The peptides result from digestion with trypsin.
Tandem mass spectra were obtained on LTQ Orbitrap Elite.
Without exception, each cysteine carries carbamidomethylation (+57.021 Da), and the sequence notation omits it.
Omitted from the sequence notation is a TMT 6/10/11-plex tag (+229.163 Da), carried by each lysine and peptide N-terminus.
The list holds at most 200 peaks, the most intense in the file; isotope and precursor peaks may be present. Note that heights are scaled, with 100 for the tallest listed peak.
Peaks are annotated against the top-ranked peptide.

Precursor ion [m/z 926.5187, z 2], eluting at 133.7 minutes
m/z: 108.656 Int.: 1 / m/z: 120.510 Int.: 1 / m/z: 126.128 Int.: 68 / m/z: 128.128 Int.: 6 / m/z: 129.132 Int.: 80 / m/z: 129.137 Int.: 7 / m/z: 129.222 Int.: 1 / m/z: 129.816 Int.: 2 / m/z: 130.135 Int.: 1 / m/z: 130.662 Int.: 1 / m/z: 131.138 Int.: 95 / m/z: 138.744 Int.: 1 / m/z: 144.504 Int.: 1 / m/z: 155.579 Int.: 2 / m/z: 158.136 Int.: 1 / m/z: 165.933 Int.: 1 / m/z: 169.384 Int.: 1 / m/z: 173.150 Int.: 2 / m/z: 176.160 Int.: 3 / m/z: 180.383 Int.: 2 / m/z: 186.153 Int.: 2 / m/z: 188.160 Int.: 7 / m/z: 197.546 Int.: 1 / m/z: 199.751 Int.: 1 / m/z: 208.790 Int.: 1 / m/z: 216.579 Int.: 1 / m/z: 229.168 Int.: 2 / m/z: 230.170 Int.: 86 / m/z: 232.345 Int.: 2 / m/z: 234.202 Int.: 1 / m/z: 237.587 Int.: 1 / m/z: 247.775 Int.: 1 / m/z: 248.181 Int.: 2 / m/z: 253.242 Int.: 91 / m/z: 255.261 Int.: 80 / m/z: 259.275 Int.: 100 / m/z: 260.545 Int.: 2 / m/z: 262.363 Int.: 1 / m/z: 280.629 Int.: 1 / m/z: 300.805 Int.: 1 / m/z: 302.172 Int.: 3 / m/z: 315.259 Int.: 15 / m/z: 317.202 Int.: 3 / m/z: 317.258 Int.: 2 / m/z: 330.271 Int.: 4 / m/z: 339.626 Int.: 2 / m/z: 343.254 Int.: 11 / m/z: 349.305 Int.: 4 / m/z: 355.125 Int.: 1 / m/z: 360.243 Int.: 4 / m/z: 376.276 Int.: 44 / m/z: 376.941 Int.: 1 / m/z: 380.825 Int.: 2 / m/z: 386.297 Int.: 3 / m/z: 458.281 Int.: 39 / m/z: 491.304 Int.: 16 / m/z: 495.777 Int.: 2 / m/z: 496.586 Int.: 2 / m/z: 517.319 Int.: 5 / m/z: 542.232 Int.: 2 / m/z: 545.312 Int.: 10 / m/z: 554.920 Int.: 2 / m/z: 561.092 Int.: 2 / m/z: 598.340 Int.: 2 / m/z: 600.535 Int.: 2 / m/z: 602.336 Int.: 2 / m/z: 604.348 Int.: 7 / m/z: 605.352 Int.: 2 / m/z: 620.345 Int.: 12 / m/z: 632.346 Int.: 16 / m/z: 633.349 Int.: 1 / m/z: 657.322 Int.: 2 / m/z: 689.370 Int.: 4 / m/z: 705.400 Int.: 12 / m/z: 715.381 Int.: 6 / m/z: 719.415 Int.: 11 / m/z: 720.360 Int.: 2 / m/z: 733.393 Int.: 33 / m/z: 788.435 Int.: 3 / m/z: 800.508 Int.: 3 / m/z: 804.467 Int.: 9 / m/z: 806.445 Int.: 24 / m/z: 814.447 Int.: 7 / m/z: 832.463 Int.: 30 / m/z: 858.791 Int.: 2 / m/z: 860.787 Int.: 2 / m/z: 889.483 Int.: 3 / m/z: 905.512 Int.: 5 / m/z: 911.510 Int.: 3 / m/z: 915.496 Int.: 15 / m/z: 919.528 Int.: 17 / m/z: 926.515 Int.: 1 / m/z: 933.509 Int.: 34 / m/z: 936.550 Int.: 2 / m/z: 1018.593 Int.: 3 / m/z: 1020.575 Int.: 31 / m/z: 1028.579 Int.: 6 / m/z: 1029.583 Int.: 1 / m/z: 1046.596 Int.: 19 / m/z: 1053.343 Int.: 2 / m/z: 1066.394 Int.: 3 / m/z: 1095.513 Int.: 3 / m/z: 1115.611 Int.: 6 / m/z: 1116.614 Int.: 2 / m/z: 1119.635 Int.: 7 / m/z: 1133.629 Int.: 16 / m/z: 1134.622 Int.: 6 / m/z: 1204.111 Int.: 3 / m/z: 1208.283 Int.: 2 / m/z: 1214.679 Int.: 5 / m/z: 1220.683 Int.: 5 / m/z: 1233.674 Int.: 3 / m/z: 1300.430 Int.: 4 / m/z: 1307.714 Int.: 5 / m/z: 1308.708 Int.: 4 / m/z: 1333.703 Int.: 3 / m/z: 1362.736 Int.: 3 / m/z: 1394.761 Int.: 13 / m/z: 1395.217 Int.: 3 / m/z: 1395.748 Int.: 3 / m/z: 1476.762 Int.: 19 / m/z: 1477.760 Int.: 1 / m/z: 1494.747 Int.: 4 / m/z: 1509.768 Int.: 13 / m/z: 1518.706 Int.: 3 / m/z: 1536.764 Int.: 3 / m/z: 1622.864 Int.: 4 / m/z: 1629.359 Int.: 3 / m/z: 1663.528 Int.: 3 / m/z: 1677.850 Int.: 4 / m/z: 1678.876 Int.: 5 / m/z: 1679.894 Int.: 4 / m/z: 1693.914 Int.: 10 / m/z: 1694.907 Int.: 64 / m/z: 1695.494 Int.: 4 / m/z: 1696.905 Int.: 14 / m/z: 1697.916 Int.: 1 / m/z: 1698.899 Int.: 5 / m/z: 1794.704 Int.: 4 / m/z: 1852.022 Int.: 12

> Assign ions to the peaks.
- y1, 376.28
- y2, 491.30
- y3, 620.35
- y4, 719.42
- y5, 806.45
- y6, 919.53
- y7, 1020.58
- y8, 1119.64
- y9, 1220.68
- y10, 1307.71
- y11, 1394.76
- y12, 1509.77
- b1, 343.25
- b2, 458.28
- b3, 545.31
- b4, 632.35
- b5, 733.39
- b6, 832.46
- b7, 933.51
- b8, 1046.60
- b9, 1133.63
- b12, 1476.76
- y3-H2O, 602.34
- y5-H2O, 788.44
- y11-NH3++, 689.37
- b5-H2O, 715.38
- b6-H2O, 814.45
- b7-H2O, 915.50
- b8-H2O, 1028.58
- b9-H2O, 1115.61
- b10-H2O, 1214.68
- a1, 315.26
- a3, 517.32
- a4, 604.35
- a5, 705.40
- a6, 804.47
- a7, 905.51
- a8, 1018.59
- p++, 926.52
- p, 1852.02
- internal TVT, 302.17
- tag ion, 230.17
- reporter, 126.13
- reporter, 128.13
- reporter, 129.13
- reporter, 129.14
- reporter, 130.14
- reporter, 131.14
- a4 isotope, 605.35
- b4 isotope, 633.35
- b8-H2O isotope, 1029.58
- b9-H2O isotope, 1116.61
- b9 isotope, 1134.62
- y10 isotope, 1308.71
- b12 isotope, 1477.76

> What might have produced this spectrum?
IDSSTVTLSVEDK - very high

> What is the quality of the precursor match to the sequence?
The calculated value is m/z 926.5194, and the resulting error is -0.8 ppm.